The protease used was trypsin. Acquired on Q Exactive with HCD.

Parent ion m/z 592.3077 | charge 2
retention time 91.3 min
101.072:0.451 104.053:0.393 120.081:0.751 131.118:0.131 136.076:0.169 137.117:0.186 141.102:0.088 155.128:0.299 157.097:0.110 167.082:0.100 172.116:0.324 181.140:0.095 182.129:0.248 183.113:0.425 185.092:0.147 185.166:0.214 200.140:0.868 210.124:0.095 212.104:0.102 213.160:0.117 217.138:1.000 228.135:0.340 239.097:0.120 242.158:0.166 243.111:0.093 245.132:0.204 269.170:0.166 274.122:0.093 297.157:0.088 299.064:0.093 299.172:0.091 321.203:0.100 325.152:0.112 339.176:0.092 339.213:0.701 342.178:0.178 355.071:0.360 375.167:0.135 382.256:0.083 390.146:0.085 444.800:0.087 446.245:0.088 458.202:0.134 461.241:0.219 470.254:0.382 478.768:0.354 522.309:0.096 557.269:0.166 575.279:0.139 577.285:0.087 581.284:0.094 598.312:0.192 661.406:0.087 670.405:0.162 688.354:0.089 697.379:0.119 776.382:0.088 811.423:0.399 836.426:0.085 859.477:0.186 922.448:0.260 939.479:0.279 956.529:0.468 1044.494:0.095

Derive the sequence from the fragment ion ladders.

Precursor (2+) at m/z 592.3077: neutral mass 1182.601 Da.

The y series is read from the C-terminus and starts from water plus a proton (19.018):
y1 155.128: +136.110 = K(+8.01)
y2 242.158: +87.030 = S
y3 339.213: +97.055 = P
y4 470.254: +131.041 = M
y5 598.312: +128.058 = Q
y6 697.379: +99.067 = V
y7 811.423: +114.044 = N
y8 939.479: +128.056 = Q
Last y ion to MH+: 244.13 = a gap, perhaps F + P, or L/I + M

Together the steps give [244.13 Da]QNVQMPSK(+8.01), with each open stretch written as its mass.

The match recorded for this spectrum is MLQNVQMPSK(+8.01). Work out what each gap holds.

244.13: ML, 244.125 by calculation
Whole peptide: calculated 1182.598 Da, measured 1182.601.

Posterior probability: 99%
Annotated peaks:
imm(Q): 101.07
imm(M): 104.05
y1-H2O: 137.12
y1: 155.13
a2: 217.14
y2: 242.16
b2: 245.13
y3-H2O: 321.20
y3: 339.21
QNV internal: 342.18
y8-H2O^2: 461.24
y4: 470.25
y5-NH3: 581.28
y5: 598.31
y6: 697.38
y7: 811.42
y8-NH3: 922.45
y8: 939.48